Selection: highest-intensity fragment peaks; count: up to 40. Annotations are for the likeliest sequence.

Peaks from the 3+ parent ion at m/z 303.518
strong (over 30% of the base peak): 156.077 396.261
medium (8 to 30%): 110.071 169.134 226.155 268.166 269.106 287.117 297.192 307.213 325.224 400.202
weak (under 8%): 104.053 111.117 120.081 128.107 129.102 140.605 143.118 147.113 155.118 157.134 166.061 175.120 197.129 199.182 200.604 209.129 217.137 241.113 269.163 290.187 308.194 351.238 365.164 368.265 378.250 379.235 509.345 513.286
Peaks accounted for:
m/z 156.077: y1
m/z 287.117: y2
m/z 400.202: y3
m/z 200.604: y3(2+)
m/z 513.286: y4
m/z 226.155: b2
m/z 325.224: b3
m/z 396.261: b4
m/z 509.345: b5
m/z 269.106: y2-H2O
m/z 209.129: b2-NH3
m/z 307.213: b3-H2O
m/z 308.194: b3-NH3
m/z 378.250: b4-H2O
m/z 379.235: b4-NH3
m/z 368.265: a4
m/z 169.134: PV-CO internal
m/z 197.129: PV internal
m/z 268.166: PVA internal
m/z 104.053: imm(M)
m/z 110.071: imm(H)
Putative peptide: KPVALLMH
Reliability: high, 99%
PTMs: none; Intensity explained: 87%; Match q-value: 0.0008; Precursor neutral mass: 907.532 Da; Specificity: one end was not made by the enzyme; Order taken from the database: K1-P2

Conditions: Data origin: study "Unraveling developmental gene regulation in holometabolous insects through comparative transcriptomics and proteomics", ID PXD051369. The sample was taken from Bombyx mori. The sample: material: whole animal; time: egg, freshly laid (white); stage: egg. The digesting enzyme was trypsin. Fragment spectra were generated by HCD and measured on Orbitrap Exploris 480.